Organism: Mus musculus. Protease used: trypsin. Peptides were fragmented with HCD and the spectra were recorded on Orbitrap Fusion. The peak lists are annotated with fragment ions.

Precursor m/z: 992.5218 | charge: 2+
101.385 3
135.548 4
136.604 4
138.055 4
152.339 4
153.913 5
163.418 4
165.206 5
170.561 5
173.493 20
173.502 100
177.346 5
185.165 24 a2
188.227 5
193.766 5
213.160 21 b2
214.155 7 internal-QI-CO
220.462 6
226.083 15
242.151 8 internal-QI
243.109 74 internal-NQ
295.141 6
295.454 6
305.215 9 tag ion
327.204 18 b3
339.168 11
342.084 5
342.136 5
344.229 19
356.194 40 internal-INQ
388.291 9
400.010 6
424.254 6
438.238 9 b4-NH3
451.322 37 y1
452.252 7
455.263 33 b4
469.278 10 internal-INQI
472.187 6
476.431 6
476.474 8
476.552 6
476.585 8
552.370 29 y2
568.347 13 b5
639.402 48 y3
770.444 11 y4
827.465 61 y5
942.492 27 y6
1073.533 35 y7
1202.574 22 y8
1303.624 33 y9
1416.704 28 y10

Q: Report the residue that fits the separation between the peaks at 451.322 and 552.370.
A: Subtraction gives 101.048, which matches the residue mass of threonine (T) (101.048).

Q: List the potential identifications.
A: VINQILTEMDGMSTK[TMTpro], 0.99

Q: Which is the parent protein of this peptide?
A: Transitional endoplasmic reticulum ATPase (Vcp, Q01853), residues 600 to 614.

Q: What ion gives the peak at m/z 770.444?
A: The signal at m/z 770.444 is annotated y4: the last 4 residues (MSTK), charge 1+.

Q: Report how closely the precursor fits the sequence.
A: We calculate m/z 992.5243, so the error is -2.6 ppm.